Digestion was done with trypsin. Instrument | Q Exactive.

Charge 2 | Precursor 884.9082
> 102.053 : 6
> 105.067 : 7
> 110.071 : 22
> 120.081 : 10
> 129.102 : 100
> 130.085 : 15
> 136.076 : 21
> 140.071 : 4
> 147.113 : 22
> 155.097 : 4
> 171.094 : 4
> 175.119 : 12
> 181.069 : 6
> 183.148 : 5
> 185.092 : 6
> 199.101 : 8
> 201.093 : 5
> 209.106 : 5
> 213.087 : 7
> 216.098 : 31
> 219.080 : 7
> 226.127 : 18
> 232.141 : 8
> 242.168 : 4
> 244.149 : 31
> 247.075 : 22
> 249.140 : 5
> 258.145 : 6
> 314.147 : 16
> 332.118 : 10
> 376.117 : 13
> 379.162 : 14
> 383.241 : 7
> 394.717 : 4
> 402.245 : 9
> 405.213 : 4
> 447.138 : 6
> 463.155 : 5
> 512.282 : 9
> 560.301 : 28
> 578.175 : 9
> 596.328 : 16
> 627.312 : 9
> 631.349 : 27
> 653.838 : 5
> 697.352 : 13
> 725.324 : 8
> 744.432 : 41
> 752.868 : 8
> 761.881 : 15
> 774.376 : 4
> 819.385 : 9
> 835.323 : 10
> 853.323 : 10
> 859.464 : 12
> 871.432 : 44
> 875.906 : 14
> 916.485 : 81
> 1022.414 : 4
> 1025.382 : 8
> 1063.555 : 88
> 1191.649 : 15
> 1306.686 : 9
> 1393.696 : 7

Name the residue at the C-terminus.
Arginine (R).

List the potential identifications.
MDESDKFGDIAGTGIGR, probability 0.99

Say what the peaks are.
E immonium at 102.053 | F immonium at 120.081 | y1 at 175.119 | int GTG at 216.098 | a2 at 219.080 | y2 at 232.141 | b2 at 247.075 | b3 at 376.117 | y4 at 402.245 | int DESD at 447.138 | b4 at 463.155 | b5 at 578.175 | y12 2+ at 596.328 | y7 at 631.349 | y13 2+ at 653.838 | y14 2+ at 697.352 | y8 at 744.432 | y15-H2O 2+ at 752.868 | y15 2+ at 761.881 | y16 2+ at 819.385 | b7-H2O at 835.323 | b7 at 853.323 | y9 at 859.464 | prec-H2O 2+ at 875.906 | y10 at 916.485 | b9 at 1025.382 | y11 at 1063.555 | y12 at 1191.649 | y13 at 1306.686 | y14 at 1393.696

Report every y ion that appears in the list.
y1, y2, y4, y7, y8, y9, y10, y11, y12, y13, y14, y15 and y16.

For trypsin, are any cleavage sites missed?
1 altogether: after K6.

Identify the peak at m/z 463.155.
Assignment for m/z 463.155: b4, i.e. the first 4 residues (MDES), charge 1+.